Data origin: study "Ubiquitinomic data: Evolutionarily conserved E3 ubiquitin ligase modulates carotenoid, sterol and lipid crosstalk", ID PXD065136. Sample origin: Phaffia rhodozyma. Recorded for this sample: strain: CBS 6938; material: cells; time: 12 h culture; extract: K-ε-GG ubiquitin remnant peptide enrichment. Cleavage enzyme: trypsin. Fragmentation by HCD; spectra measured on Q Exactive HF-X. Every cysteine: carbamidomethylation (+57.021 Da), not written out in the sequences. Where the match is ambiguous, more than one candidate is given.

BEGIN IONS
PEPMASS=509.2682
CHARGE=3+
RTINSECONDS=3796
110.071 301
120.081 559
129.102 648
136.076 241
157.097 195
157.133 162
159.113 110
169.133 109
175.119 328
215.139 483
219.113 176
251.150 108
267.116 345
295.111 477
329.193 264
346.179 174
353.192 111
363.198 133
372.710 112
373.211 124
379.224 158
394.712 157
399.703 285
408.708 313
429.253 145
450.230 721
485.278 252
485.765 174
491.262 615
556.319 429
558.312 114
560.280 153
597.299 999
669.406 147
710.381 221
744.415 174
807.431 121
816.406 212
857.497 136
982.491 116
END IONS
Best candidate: [Carbamyl]-IIHHGSQIFSSTR [moderate, 80%] or something else [very low, 20%]
Neutral mass: 1524.783 Da
Annotated peaks: {"imm H": 110.071, "imm F": 120.081, "a1": 129.102, "b1": 157.097, "y1": 175.119, "internal-IH": 251.150, "y3": 363.198, "b7-H2O^2": 399.703, "b7^2": 408.708, "y4": 450.230, "y10^2": 560.280, "y5": 597.299, "y6": 710.381, "b7": 816.406, "y9": 982.491}